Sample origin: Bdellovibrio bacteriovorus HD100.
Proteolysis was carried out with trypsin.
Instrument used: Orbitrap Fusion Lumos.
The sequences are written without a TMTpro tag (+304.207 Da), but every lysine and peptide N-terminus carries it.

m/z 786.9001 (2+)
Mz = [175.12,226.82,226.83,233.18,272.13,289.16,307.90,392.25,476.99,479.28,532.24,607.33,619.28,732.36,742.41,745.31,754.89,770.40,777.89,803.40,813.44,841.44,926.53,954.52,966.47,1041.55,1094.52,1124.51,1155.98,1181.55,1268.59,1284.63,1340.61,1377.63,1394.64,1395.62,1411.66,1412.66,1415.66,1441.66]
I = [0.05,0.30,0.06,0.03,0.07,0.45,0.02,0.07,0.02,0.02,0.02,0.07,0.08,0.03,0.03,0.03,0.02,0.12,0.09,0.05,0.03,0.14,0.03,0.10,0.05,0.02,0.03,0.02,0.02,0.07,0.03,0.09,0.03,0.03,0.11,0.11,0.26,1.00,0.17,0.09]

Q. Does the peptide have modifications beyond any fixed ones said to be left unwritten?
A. None.

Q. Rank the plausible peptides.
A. {"SSQYAISGADNR": "99%"}

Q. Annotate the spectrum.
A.
175.12  y1
272.13  y2-NH3
289.16  y2
392.25  b1
479.28  b2
532.24  y5
607.33  b3
619.28  y6
732.36  y7
742.41  a4
770.40  b4
777.89  prec-H2O^2+
803.40  y8
813.44  a5
841.44  b5
926.53  a6
954.52  b6
966.47  y9
1041.55  b7
1094.52  y10
1181.55  y11
1284.63  b10

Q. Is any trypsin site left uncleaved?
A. None were missed.

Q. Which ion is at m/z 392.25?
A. That peak, m/z 392.25, is b1: the first residue (S), charge 1+.